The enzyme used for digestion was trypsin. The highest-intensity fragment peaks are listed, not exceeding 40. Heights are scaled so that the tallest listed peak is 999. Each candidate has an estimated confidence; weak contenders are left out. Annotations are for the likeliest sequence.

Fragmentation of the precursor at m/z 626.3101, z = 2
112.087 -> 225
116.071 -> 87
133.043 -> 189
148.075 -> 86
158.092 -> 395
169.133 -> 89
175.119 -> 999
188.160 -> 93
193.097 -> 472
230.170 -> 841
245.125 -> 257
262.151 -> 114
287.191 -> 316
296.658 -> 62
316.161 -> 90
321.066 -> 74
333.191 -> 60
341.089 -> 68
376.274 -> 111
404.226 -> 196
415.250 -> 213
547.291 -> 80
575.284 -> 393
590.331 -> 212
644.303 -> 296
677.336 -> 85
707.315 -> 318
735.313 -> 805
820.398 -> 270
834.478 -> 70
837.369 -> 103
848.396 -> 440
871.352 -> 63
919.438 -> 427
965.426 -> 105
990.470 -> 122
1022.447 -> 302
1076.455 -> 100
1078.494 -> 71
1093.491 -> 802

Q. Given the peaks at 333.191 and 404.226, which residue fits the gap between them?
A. Subtraction gives 71.035, which matches the residue mass of alanine (A) (71.037).

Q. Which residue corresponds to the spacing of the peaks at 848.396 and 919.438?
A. The gap is 71.042, which matches alanine (A), residue mass 71.037.

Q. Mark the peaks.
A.
175.119  y1 +R
262.151  y2 +S
333.191  y3 +A
404.226  y4 +A
677.336  y6 +C(+57.02)I
837.369  y7 +C(+57.02)
965.426  y8 +Q
287.191  b1 +(+229.16)-G
415.250  b2 +Q
575.284  b3 +C(+57.02)
735.313  b4 +C(+57.02)
848.396  b5 +I
919.438  b6 +A
990.470  b7 +A
158.092  y1-NH3
245.125  y2-NH3
316.161  y3-NH3
547.291  a3
707.315  a4
820.398  a5
321.066  internal-C(+57.02)C(+57.02)
112.087  imm R-NH3
133.043  imm C(cam)
230.170  tag ion

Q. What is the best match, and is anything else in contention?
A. (+229.16)-GQC(+57.02)C(+57.02)IAASR
P(correct): 0.99
Close rivals: none

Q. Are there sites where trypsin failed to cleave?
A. The peptide contains none.